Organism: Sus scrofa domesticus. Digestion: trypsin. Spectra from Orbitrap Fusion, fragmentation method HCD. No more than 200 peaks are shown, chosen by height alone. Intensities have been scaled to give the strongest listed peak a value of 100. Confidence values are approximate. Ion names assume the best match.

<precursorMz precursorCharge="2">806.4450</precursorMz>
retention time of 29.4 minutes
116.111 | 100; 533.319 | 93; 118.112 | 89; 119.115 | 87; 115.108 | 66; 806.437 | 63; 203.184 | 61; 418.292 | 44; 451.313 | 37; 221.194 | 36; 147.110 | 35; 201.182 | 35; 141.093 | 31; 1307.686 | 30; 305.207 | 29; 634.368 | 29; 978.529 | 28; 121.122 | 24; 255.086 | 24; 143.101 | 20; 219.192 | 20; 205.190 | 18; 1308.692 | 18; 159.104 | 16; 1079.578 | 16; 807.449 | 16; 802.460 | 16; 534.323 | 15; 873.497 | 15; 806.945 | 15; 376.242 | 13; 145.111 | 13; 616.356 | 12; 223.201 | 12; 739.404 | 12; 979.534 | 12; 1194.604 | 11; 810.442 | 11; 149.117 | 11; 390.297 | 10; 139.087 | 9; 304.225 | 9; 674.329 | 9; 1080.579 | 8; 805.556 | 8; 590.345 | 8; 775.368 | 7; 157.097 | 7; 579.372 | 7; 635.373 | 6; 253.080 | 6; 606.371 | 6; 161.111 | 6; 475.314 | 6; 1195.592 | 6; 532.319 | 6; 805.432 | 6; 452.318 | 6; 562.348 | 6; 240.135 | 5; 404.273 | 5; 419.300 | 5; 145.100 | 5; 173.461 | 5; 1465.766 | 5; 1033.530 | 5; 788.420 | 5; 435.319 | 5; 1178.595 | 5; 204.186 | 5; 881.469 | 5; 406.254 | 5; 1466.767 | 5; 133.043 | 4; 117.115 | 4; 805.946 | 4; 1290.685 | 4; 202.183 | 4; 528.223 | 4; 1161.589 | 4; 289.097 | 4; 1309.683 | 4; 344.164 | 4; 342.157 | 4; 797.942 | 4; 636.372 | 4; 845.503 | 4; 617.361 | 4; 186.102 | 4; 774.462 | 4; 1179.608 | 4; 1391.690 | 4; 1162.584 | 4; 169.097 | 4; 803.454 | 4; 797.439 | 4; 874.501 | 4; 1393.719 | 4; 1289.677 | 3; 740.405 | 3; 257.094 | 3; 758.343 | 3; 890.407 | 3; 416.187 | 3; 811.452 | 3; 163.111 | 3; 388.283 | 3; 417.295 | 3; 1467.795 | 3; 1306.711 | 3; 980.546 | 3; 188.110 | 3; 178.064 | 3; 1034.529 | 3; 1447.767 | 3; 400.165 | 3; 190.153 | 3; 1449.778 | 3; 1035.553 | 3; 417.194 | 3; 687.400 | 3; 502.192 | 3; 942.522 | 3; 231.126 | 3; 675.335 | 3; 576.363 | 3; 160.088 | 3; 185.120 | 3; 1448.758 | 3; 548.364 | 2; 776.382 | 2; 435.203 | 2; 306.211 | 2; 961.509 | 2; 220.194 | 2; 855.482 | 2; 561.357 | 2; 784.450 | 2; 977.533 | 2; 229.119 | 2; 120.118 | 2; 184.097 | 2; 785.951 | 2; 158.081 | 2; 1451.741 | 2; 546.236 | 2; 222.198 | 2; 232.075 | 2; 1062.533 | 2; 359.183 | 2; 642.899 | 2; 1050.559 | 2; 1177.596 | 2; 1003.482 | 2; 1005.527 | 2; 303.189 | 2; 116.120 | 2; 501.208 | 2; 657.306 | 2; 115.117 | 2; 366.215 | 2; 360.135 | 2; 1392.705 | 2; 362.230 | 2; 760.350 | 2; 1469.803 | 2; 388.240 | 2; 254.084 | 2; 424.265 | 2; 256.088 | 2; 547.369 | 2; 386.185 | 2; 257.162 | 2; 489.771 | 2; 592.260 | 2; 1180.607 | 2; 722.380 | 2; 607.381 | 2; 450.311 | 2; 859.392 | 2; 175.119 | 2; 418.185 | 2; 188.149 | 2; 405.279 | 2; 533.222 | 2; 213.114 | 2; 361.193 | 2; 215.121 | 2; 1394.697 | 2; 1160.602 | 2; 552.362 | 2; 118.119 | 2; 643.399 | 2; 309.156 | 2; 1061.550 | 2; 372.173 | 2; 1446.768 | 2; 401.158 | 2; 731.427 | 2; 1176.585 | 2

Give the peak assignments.
116.111	tag reporter
533.319	b2
118.112	tag reporter
119.115	tag reporter
115.108	tag reporter
418.292	b1
451.313	y1
634.368	b3
978.529	y6
121.122	tag reporter
1079.578	y7
802.460	b5
534.323	b2 iso1
873.497	b6
616.356	b3-H2O
739.404	y3
979.534	y6 iso1
1194.604	y8
810.442	y4
390.297	a1
1080.579	y7 iso1
579.372	y2
635.373	b3 iso1
606.371	a3
452.318	y1 iso1
562.348	y2-NH3
240.135	int(PAA)
419.300	b1 iso1
1033.530	b7
881.469	y5
133.043	Imm-C(cam)
117.115	tag reporter
528.223	int(PAAC(+57.02)Q)
1161.589	b8
797.942	precursor-NH3^2
636.372	b3 iso2
845.503	a6
617.361	b3-H2O iso1
774.462	a5
1162.584	b8 iso1
797.439	precursor-H2O^2
874.501	b6 iso1
740.405	y3 iso1
811.452	y4 iso1
980.546	y6 iso2
1034.529	b7 iso1
400.165	int(PAAC(+57.02))
961.509	y6-NH3
855.482	b6-H2O
784.450	b5-H2O
120.118	tag reporter
1062.533	y7-NH3
1177.596	y8-NH3
1005.527	a7
116.120	tag reporter
115.117	tag reporter
360.135	int(AC(+57.02)Q)
489.771	y6^2
722.380	y3-NH3
118.119	tag reporter
1061.550	y7-H2O
731.427	b4
1176.585	y8-H2O

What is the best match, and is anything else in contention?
{"(+304.21)-LDTPAAC(+57.02)QK(+304.21)": "99%"}

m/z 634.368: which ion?
m/z 634.368 = b3; the first 3 residues (LDT), charge 1+.